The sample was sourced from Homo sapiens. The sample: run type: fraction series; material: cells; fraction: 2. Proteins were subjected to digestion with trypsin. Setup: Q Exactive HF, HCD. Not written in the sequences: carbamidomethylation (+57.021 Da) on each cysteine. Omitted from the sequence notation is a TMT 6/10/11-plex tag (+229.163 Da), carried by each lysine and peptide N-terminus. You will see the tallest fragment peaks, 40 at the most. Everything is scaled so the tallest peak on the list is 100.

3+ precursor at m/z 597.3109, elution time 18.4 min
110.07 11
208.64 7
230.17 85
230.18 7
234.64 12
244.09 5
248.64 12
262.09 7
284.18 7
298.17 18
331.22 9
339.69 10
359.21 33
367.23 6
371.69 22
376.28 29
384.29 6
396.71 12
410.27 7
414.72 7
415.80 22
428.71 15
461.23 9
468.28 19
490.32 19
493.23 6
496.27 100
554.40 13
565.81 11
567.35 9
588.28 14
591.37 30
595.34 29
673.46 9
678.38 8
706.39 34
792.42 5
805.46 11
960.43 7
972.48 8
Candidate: EHVM[Oxidation]NEVDTNK
Posterior probability: 99%
Competing matches: none in contention
Elemental formula: C69[13C]8H126N18[15N]2O26S; Theoretical neutral mass: 1788.9082 Da; Precursor mass error: +1.5 ppm; Intensity explained: 75%; Backbone bonds with an ion: 10 of 10; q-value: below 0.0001; Protein match: Nucleobindin-2 (NUCB2, P80303); Location: 299-309; Precursor neutral mass: 1788.911 Da
Annotated peaks:
376.28: y1
490.32: y2
591.37: y3
706.39: y4
805.46: y5
359.21: b1
496.27: b2
248.64: b2 2+
595.34: b3
298.17: b3 2+
371.69: b4 2+
428.71: b5 2+
493.23: b6 2+
678.38: b4-CH4SO
792.42: b5-CH4SO
331.22: a1
468.28: a2
567.35: a3
244.09: internal NE
262.09: internal M[Oxidation]N
110.07: Imm-H
230.17: intact tag